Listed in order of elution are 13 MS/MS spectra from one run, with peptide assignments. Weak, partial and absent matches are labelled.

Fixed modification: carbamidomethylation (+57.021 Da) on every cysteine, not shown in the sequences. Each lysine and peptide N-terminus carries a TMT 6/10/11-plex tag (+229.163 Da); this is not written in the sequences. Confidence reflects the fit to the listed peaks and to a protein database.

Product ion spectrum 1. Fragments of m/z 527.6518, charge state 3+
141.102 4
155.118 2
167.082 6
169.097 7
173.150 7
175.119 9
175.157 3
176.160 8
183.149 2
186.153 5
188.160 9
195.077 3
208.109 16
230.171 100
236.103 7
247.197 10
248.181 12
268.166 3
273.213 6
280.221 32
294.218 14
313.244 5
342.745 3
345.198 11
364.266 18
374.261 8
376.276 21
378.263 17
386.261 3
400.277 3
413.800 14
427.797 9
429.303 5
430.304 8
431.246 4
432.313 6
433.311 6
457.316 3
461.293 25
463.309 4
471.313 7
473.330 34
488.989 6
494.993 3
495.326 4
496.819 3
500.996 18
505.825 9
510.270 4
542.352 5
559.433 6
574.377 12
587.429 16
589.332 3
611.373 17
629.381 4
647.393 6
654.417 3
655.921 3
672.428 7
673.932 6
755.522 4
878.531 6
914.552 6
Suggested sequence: KPAVSS[Phospho]PK
Probability correct: 98%
Modified residues: phosphorylation on S6
Theoretical neutral mass: 1579.9307 Da
From protein: Microtubule-associated tumor suppressor candidate 2 homolog (Mtus2, Q3UHD3)
Species: Mus musculus
Peaks accounted for:
intact tag: 230.171
internal-PAV: 268.166
b(1)++: 294.218
b(2)++: 342.745
y(1): 376.276
b(3)++: 378.263
b(4)++: 427.797
b(5)++: 471.313
y(2): 473.330
prec-H3PO4+++: 494.993
prec-H3PO4+++ M+1: 495.326
b(6)-H3PO4++: 505.825
y(3)-H3PO4: 542.352
a(1): 559.433
b(1): 587.429
y(4)-H3PO4: 629.381
b(3): 755.522

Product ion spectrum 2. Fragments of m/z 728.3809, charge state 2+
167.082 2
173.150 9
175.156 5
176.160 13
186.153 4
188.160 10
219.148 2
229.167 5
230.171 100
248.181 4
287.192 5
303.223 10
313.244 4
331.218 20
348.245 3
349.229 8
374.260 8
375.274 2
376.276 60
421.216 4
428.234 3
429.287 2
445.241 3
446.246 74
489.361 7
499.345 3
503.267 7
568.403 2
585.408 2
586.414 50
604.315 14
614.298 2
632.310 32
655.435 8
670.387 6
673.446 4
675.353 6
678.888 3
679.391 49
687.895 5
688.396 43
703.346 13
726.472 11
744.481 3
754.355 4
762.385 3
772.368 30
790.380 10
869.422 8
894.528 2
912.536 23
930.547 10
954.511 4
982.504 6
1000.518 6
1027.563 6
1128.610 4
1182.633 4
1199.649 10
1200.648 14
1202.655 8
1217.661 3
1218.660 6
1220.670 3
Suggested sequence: TDGEAS[Phospho]PLK
Probability correct: 99%
Modified residues: phosphorylation on S6
Theoretical neutral mass: 1454.7424 Da
From protein: Voltage-dependent R-type calcium channel subunit alpha-1E (Cacna1e, Q61290)
Species: Mus musculus
Peaks accounted for:
intact tag: 230.171
a(1): 303.223
b(1): 331.218
y(1): 376.276
b(2)-H2O: 428.234
b(2): 446.246
y(2): 489.361
b(3): 503.267
y(3)-H2O: 568.403
y(3): 586.414
a(4): 604.315
b(4)-H2O: 614.298
b(4): 632.310
y(4)-H3PO4: 655.435
a(5): 675.353
prec-H3PO4++: 679.391
b(5): 703.346
y(5)-H3PO4: 726.472
b(6)-H3PO4: 772.368
b(7)-H3PO4: 869.422
y(7)-H3PO4: 912.536
b(8)-H3PO4: 982.504
y(8)-H3PO4: 1027.563

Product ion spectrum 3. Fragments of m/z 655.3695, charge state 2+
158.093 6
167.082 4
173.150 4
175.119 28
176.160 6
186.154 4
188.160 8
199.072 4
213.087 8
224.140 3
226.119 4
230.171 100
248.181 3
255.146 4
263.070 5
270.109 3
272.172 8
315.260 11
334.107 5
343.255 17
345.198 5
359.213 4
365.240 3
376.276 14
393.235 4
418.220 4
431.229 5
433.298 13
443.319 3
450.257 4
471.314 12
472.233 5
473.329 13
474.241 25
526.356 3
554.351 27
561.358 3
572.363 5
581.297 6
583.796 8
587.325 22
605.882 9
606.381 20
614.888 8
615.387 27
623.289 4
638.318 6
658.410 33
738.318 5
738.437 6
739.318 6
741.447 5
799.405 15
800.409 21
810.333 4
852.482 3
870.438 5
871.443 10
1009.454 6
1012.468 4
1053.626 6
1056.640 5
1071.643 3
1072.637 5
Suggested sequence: LQT[Phospho]PQGK
Probability correct: 99%
Modified residues: phosphorylation on T3
Theoretical neutral mass: 1308.7208 Da
From protein: Disintegrin and metalloproteinase domain-containing protein 19 (Adam19, O35674)
Species: Mus musculus
Peaks accounted for:
intact tag: 230.171
a(1): 315.260
b(1): 343.255
y(1): 376.276
y(2): 433.298
a(2): 443.319
b(2): 471.314
b(3)-H3PO4: 554.351
y(3): 561.358
prec-H3PO4++: 606.381
y(4): 658.410
y(5)-H3PO4: 741.447

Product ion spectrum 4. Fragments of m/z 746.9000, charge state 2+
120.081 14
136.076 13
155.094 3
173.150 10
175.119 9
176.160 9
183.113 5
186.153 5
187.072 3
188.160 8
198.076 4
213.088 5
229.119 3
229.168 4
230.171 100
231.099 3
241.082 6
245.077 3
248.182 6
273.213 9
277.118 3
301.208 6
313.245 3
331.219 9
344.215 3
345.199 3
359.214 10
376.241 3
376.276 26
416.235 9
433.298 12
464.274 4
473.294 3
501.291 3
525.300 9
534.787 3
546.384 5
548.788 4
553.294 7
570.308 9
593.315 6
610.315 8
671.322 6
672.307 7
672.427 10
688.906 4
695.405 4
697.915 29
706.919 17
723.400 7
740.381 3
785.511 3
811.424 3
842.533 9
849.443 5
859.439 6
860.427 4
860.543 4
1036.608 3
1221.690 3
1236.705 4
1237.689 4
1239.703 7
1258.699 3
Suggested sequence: EGHGLGS[Phospho]LGK
Probability correct: 99%
Modified residues: phosphorylation on S7
Theoretical neutral mass: 1491.7852 Da
From protein: SURP and G-patch domain-containing protein 2 (Sugp2, Q8CH09)
Species: Mus musculus
Peaks accounted for:
intact tag: 230.171
a(1): 331.219
b(1): 359.214
y(1): 376.276
b(2): 416.235
y(2): 433.298
a(3): 525.300
y(3): 546.384
b(3): 553.294
b(4): 610.315
y(5)-H3PO4: 672.427
a(5): 695.405
prec-H3PO4++: 697.915
b(5): 723.400
y(6)-H3PO4: 785.511
y(7)-H3PO4: 842.533
b(7)-H3PO4: 849.443
y(9)-H3PO4: 1036.608

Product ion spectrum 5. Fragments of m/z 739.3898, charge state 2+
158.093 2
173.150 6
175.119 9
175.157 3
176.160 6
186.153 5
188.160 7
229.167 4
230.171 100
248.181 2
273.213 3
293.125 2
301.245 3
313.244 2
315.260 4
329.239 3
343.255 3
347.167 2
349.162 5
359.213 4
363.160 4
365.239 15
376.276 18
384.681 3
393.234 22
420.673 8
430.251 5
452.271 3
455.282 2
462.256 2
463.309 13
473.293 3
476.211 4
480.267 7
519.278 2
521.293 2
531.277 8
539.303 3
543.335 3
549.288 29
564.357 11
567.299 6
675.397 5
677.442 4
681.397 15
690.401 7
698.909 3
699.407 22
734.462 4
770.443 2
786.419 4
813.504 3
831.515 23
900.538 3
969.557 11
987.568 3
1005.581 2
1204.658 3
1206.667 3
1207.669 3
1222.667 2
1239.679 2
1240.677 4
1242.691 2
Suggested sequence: YSS[Phospho]PGLTSK
Probability correct: 99%
Modified residues: phosphorylation on S3
Theoretical neutral mass: 1476.7631 Da
From protein: Target of rapamycin complex 2 subunit MAPKAP1 (Mapkap1, Q8BKH7)
Species: Mus musculus
Peaks accounted for:
intact tag: 230.171
a(1): 365.239
y(1): 376.276
b(1): 393.234
a(2): 452.271
b(2)-H2O: 462.256
y(2): 463.309
b(2): 480.267
b(3)-H3PO4: 549.288
y(3): 564.357
y(4): 677.442
prec-H3PO4++: 690.401
y(5): 734.462
y(6)-H2O: 813.504
y(6): 831.515
y(7)-H3PO4: 900.538
y(8)-H3PO4: 987.568

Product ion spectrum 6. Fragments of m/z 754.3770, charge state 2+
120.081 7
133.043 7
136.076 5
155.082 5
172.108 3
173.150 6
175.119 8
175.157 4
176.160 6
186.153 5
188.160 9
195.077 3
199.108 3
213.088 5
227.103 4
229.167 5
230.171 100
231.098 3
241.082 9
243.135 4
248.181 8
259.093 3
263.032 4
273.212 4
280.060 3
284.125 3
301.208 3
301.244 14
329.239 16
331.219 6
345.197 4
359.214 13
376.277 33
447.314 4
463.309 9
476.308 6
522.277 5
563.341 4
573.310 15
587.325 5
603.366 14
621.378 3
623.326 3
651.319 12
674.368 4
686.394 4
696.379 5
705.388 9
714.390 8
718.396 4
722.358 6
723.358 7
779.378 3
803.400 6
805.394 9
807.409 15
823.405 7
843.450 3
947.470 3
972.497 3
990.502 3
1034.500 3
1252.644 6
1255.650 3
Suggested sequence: VFSEDGT[Phospho]SK
Probability correct: 98%
Modified residues: phosphorylation on T7
Theoretical neutral mass: 1506.7373 Da
From protein: Growth factor receptor-bound protein 10 (Grb10, Q60760)
Species: Mus musculus
Peaks accounted for:
imm. F: 120.081
intact tag: 230.171
a(1): 301.244
b(1): 329.239
y(1): 376.277
y(2): 463.309
b(2): 476.308
b(3): 563.341
y(4)-H3PO4: 603.366
b(4)-H2O: 674.368
prec-H3PO4++: 705.388
y(5)-H3PO4: 718.396
b(5): 807.409
b(7)-H3PO4: 947.470
b(8)-H3PO4: 1034.500

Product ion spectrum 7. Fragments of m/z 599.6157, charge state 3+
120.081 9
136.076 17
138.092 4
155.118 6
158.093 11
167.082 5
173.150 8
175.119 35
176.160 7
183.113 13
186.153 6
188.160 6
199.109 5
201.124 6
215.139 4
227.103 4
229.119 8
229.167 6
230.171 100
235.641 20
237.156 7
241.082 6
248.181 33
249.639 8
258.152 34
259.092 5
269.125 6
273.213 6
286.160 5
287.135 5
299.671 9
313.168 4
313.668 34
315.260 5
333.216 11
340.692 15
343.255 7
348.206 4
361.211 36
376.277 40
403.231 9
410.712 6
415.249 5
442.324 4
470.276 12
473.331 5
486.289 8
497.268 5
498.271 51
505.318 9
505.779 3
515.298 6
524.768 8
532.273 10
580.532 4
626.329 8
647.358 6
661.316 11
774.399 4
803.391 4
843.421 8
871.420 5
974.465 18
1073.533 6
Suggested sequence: MHQVMS[Phospho]IEEVER
Probability correct: 99%
Modified residues: phosphorylation on S6
Theoretical neutral mass: 1795.8201 Da
From protein: Charged multivesicular body protein 6 (Chmp6, P0C0A3)
Species: Mus musculus
Peaks accounted for:
y(1)-NH3: 158.093
y(1): 175.119
intact tag: 230.171
b(2)++: 249.639
y(2)-NH3: 287.135
b(3)++: 313.668
a(1): 333.216
b(1): 361.211
y(3): 403.231
a(2): 470.276
b(2): 498.271
y(4): 532.273
b(3): 626.329
y(5): 661.316
y(6): 774.399
y(7)-H3PO4: 843.421
y(8)-H3PO4: 974.465
y(9)-H3PO4: 1073.533

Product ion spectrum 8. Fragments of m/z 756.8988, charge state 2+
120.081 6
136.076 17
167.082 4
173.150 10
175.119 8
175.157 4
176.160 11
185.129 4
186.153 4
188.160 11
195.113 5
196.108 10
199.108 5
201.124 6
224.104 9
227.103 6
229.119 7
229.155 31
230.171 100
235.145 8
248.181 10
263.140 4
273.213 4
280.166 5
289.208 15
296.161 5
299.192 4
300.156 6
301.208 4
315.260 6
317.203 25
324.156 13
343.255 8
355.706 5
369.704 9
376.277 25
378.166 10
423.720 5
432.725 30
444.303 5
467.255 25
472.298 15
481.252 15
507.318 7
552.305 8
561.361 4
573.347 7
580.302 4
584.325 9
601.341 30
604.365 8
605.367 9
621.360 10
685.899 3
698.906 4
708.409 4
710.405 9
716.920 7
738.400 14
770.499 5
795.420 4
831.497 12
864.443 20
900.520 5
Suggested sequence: SPTS[Phospho]PLNMK
Probability correct: 98%
Modified residues: phosphorylation on S4
Theoretical neutral mass: 1511.7825 Da
From protein: SWI/SNF-related matrix-associated actin-dependent regulator of chromatin subfamily A member 1 (Smarca1, Q6PGB8)
Species: Mus musculus
Peaks accounted for:
intact tag: 230.171
a(1): 289.208
b(1): 317.203
y(1): 376.277
y(2): 507.318
b(4)-H3PO4: 584.325
y(3): 621.360
y(5): 831.497
y(6)-H3PO4: 900.520

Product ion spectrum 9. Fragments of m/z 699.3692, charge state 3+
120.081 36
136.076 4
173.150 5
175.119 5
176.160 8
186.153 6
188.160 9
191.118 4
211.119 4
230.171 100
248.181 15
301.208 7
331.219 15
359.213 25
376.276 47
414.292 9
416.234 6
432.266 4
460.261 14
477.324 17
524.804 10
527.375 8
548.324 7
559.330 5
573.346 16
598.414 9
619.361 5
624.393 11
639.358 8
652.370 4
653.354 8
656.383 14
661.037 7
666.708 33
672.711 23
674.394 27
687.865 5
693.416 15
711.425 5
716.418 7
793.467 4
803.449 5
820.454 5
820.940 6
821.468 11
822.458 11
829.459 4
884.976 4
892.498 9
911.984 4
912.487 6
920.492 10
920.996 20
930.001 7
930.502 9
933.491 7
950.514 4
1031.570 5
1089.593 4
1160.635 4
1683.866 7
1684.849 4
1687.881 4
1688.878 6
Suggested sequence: ETLTFARQES[Phospho]FTK
Probability correct: 99%
Modified residues: phosphorylation on S10
Theoretical neutral mass: 2095.0757 Da
From protein: Centrosomal protein of 170 kDa protein B (Cep170b, Q80U49)
Species: Mus musculus
Peaks accounted for:
imm. F: 120.081
intact tag: 230.171
a(1): 331.219
b(1): 359.213
y(1): 376.276
a(2): 432.266
b(2): 460.261
y(2): 477.324
b(7)++: 524.804
b(3): 573.346
y(3): 624.393
b(9)++: 653.354
b(4)-H2O: 656.383
prec-H3PO4+++: 666.708
b(4): 674.394
b(10)-H3PO4++: 687.865
y(4)-H3PO4: 693.416
a(5): 793.467
b(5)-H2O: 803.449
y(12)-H3PO4++: 820.454
b(5): 821.468
y(5)-H3PO4: 822.458
b(6): 892.498
y(6)-H3PO4: 950.514
b(7)-NH3: 1031.570

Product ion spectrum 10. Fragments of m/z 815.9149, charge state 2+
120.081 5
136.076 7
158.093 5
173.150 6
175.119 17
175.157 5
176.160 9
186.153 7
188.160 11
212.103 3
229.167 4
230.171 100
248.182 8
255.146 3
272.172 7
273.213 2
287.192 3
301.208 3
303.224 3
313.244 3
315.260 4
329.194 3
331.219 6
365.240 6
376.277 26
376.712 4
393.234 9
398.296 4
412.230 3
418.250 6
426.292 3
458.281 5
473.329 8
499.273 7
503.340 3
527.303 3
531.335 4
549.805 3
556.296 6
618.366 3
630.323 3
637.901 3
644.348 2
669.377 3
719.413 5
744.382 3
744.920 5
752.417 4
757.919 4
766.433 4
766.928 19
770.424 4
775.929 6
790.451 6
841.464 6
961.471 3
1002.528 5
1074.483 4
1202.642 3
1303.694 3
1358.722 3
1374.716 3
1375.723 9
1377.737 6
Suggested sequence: TSLSTALS[Phospho]SGLER
Probability correct: 55%
Other possibilities: TSLSTALSS[Phospho]GLER (45%)
Localization is not certain.
From protein: Rab11 family-interacting protein 5 (Rab11fip5, Q8R361)
Species: Mus musculus
Peaks accounted for (best match):
y(1)-NH3: 158.093
y(1): 175.119
intact tag: 230.171
a(1): 303.224
b(1): 331.219
b(2): 418.250
a(3): 503.340
b(3): 531.335
b(4): 618.366
y(6)-H3PO4: 630.323
b(5): 719.413
prec-H3PO4++: 766.928
b(6): 790.451
y(10)-H3PO4: 1002.528
y(12)-H3PO4: 1202.642

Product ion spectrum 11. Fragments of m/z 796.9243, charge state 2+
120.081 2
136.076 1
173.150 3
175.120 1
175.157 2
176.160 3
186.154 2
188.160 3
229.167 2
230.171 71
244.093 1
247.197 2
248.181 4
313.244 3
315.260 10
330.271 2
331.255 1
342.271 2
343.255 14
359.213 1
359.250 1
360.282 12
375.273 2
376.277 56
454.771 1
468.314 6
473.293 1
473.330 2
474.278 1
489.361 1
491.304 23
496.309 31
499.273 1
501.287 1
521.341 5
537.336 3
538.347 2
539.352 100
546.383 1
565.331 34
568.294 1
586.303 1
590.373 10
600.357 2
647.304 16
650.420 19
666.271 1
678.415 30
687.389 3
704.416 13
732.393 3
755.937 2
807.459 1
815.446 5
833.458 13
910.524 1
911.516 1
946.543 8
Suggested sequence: IHS[Phospho]LENVDK
Probability correct: 99%
Modified residues: phosphorylation on S3
Theoretical neutral mass: 1591.8377 Da
From protein: Spectrin beta chain (Sptbn4, Q8VIE5)
Species: Mus musculus
Peaks accounted for:
intact tag: 230.171
a(1): 315.260
b(1): 343.255
y(1)-NH3: 359.250
y(1): 376.277
y(2)-H2O: 473.293
y(2)-NH3: 474.278
y(2): 491.304
y(3): 590.373
y(4)-NH3: 687.389
y(4): 704.416
y(5)-H2O: 815.446
y(5): 833.458
y(6): 946.543

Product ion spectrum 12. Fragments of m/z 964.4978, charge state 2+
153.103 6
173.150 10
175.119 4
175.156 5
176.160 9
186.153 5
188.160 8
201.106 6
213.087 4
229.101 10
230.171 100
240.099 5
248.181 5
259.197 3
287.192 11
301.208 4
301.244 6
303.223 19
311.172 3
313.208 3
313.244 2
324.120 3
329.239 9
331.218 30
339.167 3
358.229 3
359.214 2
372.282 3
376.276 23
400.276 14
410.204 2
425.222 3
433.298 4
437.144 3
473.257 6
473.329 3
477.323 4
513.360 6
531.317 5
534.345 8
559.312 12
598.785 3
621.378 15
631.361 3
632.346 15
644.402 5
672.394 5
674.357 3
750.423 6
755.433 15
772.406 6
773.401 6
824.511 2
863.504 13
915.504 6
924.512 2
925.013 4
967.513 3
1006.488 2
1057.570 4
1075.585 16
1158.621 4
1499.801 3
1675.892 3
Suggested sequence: TPMIT[Phospho]PDLESGTK
Probability correct: 99%
Modified residues: phosphorylation on T5
Theoretical neutral mass: 1926.9779 Da
From protein: Plexin-A1 (Plxna1, P70206)
Species: Mus musculus
Peaks accounted for:
intact tag: 230.171
a(1): 303.223
b(1): 331.218
y(1): 376.276
a(2): 400.276
y(2): 477.323
a(3): 531.317
y(3): 534.345
b(3): 559.312
y(4): 621.378
a(4): 644.402
b(4): 672.394
y(5): 750.423
b(5)-H3PO4: 755.433
y(6): 863.504
prec-H3PO4++: 915.504
b(7)-H3PO4: 967.513
y(8)-H2O: 1057.570
y(8): 1075.585
y(9)-H3PO4: 1158.621
y(12)-H3PO4: 1499.801

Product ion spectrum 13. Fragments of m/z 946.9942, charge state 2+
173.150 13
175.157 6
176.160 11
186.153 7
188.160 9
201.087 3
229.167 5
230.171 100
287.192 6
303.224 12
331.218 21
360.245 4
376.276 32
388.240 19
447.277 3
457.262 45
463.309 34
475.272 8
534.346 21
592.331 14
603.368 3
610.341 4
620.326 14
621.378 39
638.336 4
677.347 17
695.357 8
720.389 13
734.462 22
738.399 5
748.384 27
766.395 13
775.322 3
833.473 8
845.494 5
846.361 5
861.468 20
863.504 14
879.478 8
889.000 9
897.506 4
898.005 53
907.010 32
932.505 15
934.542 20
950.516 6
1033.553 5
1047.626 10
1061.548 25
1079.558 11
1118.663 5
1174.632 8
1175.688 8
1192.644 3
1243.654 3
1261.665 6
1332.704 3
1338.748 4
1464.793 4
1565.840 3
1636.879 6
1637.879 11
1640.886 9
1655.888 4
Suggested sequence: TGS[Phospho]YGALAEISASK
Probability correct: 99%
Modified residues: phosphorylation on S3
Theoretical neutral mass: 1891.9698 Da
From protein: Protein phosphatase 1 regulatory subunit 12A (Ppp1r12a, Q9DBR7)
Species: Mus musculus
Peaks accounted for:
internal-AE: 201.087
intact tag: 230.171
a(1): 303.224
b(1): 331.218
a(2): 360.245
y(1): 376.276
b(2): 388.240
b(3)-H3PO4: 457.262
y(2): 463.309
y(3): 534.346
y(4)-H2O: 603.368
b(4)-H3PO4: 620.326
y(4): 621.378
b(5)-H3PO4: 677.347
y(5): 734.462
b(6)-H3PO4: 748.384
b(5): 775.322
y(6)-H2O: 845.494
b(6): 846.361
b(7)-H3PO4: 861.468
y(6): 863.504
prec-H3PO4++: 898.005
b(8)-H3PO4: 932.505
y(7): 934.542
y(8): 1047.626
b(9)-H3PO4: 1061.548
y(9): 1118.663
b(10)-H3PO4: 1174.632
y(10): 1175.688
b(11)-H3PO4: 1261.665
b(12)-H3PO4: 1332.704
y(11): 1338.748
y(13)-H3PO4: 1464.793

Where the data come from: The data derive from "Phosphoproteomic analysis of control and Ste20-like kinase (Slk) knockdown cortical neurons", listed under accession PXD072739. The sample analysed here came from Mus musculus. The study asks which phosphorylation sites in mouse cortical neurons depend on the kinase SLK. Cultured neurons were transduced with control or shRNA against Slk lentivirus (5 replicates each), TMT10plex-labelled, combined, phospho-enriched and fractionated, so each run holds all conditions mixed. Sample details: material: cultured cortical neurons; time: 14-15 days in vitro; medium: Basal Medium Eagle with B-27, FBS, glucose, L-glutamine; extract: phosphopeptide enrichment; mixed conditions: control vector (channels 126-128C) and Slk knockdown shRNA (channels 129N-131). Digestion enzyme: trypsin. MS2 spectra: HCD, acquired on Q Exactive.